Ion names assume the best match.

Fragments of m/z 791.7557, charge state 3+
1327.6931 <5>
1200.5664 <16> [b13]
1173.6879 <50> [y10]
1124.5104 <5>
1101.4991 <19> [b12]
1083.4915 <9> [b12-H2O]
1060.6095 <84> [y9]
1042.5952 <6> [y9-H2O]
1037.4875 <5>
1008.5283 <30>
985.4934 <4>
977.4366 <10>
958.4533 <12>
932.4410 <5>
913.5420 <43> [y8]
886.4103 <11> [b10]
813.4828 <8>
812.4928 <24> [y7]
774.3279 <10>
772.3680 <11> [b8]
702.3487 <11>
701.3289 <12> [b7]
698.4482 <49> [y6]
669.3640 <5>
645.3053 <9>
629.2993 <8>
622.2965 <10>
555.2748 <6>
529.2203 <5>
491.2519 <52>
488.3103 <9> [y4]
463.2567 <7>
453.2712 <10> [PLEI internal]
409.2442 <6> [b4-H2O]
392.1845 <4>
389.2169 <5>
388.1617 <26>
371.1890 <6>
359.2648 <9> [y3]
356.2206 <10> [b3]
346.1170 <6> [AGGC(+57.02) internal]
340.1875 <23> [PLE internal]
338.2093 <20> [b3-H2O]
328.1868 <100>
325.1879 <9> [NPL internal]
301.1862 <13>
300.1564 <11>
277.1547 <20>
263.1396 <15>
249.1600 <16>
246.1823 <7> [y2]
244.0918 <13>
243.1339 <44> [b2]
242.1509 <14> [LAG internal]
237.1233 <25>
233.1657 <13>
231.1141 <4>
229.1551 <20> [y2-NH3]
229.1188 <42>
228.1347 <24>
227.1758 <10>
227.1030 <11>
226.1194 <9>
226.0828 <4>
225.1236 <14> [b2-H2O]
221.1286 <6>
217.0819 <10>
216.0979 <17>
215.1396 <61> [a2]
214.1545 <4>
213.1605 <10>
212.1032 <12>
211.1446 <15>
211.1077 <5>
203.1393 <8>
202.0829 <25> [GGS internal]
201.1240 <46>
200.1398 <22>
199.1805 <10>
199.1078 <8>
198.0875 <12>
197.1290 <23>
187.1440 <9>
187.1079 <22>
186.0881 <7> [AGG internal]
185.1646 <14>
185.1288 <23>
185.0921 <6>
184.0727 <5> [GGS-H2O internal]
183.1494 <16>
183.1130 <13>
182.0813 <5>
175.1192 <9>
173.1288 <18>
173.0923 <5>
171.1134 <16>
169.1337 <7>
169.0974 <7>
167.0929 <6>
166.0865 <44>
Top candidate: EILAGGC(+57.02)AGGSQVIFTNPLEIVK (99%)
Modifications: carbamidomethylation on C7
Theoretical neutral mass: 2372.2410 Da
Mass error: +1.8 ppm
Explained intensity: 39%
Neutral mass: 2372.245 Da
Termini: one end was not made by the enzyme

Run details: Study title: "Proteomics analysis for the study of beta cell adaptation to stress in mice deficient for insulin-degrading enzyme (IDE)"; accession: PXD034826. The sample originates from Mus musculus. Sample details: strain: NOD; material: pancreatic islets. Protease: trypsin. The instrument in this experiment was timsTOF. Multiply charged fragments may be listed at their singly charged m/z, since the data were charge-deconvoluted.